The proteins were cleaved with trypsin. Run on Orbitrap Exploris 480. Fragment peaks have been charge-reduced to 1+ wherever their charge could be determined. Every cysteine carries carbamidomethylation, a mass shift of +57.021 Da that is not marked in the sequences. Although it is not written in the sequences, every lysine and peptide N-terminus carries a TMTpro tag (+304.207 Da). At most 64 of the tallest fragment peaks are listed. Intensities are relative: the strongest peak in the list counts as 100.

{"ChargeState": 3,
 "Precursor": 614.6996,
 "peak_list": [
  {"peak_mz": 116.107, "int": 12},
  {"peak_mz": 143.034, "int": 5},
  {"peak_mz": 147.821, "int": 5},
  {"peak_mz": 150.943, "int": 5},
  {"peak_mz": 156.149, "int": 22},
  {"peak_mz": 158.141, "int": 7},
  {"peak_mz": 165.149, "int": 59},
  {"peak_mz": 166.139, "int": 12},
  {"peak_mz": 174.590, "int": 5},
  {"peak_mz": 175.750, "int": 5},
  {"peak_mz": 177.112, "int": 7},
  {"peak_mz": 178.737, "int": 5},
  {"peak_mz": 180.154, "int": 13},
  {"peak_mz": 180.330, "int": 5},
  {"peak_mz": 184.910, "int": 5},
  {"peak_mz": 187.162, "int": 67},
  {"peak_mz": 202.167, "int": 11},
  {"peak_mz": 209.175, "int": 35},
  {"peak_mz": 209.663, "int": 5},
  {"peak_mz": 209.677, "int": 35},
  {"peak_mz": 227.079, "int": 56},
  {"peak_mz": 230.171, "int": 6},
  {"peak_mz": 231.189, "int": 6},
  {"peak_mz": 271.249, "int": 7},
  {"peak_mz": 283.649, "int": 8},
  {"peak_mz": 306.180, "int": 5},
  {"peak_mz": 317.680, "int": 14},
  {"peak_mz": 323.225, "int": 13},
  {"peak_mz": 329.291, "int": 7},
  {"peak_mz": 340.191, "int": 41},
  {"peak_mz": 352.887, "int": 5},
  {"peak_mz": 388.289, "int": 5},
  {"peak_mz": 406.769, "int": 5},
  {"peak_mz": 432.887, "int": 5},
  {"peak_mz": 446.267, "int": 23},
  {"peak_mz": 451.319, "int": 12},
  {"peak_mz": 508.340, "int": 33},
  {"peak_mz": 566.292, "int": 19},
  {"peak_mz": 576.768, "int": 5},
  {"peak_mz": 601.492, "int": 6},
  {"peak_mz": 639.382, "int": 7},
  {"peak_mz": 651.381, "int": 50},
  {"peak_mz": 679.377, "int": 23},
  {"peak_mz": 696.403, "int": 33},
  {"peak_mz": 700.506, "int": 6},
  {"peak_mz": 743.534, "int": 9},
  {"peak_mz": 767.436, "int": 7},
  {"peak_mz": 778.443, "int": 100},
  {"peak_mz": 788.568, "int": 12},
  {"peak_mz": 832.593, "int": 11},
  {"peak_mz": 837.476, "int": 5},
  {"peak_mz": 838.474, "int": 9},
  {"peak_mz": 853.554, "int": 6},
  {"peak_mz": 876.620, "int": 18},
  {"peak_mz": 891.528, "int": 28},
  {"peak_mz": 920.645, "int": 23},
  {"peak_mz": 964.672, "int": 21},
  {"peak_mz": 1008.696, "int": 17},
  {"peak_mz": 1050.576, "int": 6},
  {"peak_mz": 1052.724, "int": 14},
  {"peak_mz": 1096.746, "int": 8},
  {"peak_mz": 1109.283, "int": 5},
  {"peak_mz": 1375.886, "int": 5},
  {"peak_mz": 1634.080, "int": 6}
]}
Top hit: M(+15.99)NIVILAAGMGK [confident, 99%]
Chemical formula: C69[13C]14H146N16[15N]4O21S2
Monoisotopic mass: 1841.0764 Da
Error: +0.3 ppm
Explained intensity: 35%
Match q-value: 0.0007
Order not fixed by the main ion series: M1-N2
Annotated peaks:
ion	m/z
y4-NH3 2+	340.191
y1	451.319
y2	508.340
b2	566.292
y3	639.382
a3	651.381
b3	679.377
y4	696.403
y5	767.436
b4	778.443
y6	838.474
b5	891.528